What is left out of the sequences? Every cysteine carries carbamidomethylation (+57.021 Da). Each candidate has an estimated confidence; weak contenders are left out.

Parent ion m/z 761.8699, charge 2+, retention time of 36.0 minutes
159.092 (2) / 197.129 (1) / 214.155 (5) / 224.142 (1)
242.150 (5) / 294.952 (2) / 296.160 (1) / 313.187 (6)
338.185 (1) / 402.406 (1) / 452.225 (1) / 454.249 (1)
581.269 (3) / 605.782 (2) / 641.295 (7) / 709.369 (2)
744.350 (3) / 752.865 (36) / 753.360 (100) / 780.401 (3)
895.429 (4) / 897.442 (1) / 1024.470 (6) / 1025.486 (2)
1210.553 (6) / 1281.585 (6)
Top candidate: QLAWEDAKENYR
How sure: 0.99
Modified residues: none | Chemical formula: C67H99N19O22 | Calculated mass: 1521.7212 Da | Mass error: +2.7 ppm | Matched intensity: 94% | Backbone bonds with an ion: 9 of 11 | Source protein: La-related protein 1B (LARP1B, Q659C4) | Protein positions: 759-770 | Precursor neutral mass: 1521.725 Da | Residues whose order the peaks leave open: Q1-L2, Y11-R12
Fragment matches: 753.360 precursor-NH3²⁺; 752.865 precursor-H2O²⁺; 641.295 y10²⁺; 1281.585 y10; 1024.470 y8; 313.187 b3; 1210.553 y9; 242.150 b2; 214.155 a2; 895.429 y7; 581.269 y4; 780.401 y6; 605.782 y9²⁺; 709.369 y5; 159.092 imm. W; 452.225 y3; 338.185 y2; 296.160 b3-NH3; 224.142 b2-H2O

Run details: The analysed material came from Homo sapiens. Proteins were subjected to digestion with trypsin. The technique used to fragment the peptides was HCD.